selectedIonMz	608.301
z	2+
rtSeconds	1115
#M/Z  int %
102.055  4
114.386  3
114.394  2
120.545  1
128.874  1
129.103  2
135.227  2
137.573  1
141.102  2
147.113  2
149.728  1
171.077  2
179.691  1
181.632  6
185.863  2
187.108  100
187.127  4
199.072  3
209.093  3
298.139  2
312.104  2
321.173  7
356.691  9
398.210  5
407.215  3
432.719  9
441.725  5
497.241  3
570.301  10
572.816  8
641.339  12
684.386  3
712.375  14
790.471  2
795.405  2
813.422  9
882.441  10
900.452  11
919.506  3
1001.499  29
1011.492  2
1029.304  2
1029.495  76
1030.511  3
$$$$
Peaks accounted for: y2 +PA = 187.108; b6 = 570.301; b7 +A = 641.339; b7++ = 321.173; b8 +A = 712.375; b8++ = 356.691; b9 +T = 813.422; b9++ = 407.215; b10 +S = 900.452; b11 +E = 1029.495; y3-H2O = 298.139; b9-H2O = 795.405; b9-H2O++ = 398.210; b10-H2O = 882.441; b10-H2O++ = 441.725; b11-H2O = 1011.492; a11 = 1001.499; E immonium = 102.055
Putative peptide: RAAAAEAATSEPA [99%]
Mods: none
Formula: C49H82N16O20
Theoretical neutral mass: 1214.5891 Da
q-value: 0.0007
Residues the ladder does not order: R1-E6, P12-A13

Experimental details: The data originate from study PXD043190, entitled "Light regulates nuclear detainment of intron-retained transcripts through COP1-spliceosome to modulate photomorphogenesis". This one is from Arabidopsis thaliana. Sample details: genotype: DCS2 overexpression (YFP tag); treatment: immunoprecipitation bait DCS2 (YFP tag). The digestion used trypsin. Measured on Orbitrap Fusion (HCD).